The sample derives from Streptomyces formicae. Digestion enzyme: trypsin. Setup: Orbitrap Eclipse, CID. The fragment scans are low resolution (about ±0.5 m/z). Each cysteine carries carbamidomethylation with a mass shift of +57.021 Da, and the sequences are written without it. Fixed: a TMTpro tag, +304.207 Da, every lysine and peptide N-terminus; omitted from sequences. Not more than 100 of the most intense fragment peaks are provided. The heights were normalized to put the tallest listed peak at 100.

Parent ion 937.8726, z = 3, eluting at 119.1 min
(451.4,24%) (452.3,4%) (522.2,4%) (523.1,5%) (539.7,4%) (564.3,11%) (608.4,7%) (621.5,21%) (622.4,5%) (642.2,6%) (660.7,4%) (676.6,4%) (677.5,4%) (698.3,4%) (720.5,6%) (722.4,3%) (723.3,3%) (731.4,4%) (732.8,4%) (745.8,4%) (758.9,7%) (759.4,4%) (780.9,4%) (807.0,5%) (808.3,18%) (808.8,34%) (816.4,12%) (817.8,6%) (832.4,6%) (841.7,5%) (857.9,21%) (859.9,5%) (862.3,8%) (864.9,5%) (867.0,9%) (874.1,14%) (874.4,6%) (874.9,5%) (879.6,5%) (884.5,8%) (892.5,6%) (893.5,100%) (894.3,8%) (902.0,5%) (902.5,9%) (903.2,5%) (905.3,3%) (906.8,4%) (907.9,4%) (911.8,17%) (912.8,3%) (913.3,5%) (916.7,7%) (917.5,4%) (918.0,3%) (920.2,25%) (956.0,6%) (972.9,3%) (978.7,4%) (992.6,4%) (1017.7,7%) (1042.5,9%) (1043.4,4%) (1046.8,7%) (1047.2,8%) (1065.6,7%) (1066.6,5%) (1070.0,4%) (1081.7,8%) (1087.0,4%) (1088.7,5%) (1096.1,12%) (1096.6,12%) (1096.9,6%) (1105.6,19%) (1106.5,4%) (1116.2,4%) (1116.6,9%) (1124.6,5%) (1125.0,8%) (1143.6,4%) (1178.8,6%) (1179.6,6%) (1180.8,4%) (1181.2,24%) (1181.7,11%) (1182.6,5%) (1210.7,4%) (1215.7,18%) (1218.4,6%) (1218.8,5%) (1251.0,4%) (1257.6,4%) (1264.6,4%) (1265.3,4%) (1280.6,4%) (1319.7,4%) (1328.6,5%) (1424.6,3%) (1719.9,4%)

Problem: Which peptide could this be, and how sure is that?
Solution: AM(ox)LGDIAILTGGTVISEEVGLK - 99%

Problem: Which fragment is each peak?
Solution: 893.5 a6 | 808.8 b14-H2O++ | 451.4 y1 | 1181.2 b21++ | 621.5 y3 | 1105.6 b8 | 808.3 b5 | 874.1 b15++ | 1096.1 b19++ | 564.3 y2 | 1125.0 b20++ | 608.4 a3 | 1065.6 y7 | 720.5 y4 | 1178.8 y8 | 1066.6 y7 isotope | 1088.7 y19++ | 622.4 y3 isotope | 1319.7 b10 | 1106.5 b8 isotope | 992.6 b7 | 452.3 y1 isotope

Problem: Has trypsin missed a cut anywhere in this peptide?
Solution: None present.

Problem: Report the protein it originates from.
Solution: Chaperonin GroEL (groL, A0ABY3WTB7), residues 285 to 306; it is shared, with other genes numbering 1.

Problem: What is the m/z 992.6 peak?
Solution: The peak at m/z 992.6 is the ion b7, which here means the first 7 residues (AMLGDIA), charge 1+.

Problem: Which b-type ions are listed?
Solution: b5, b7, b8, b10, b15, b19, b20 and b21.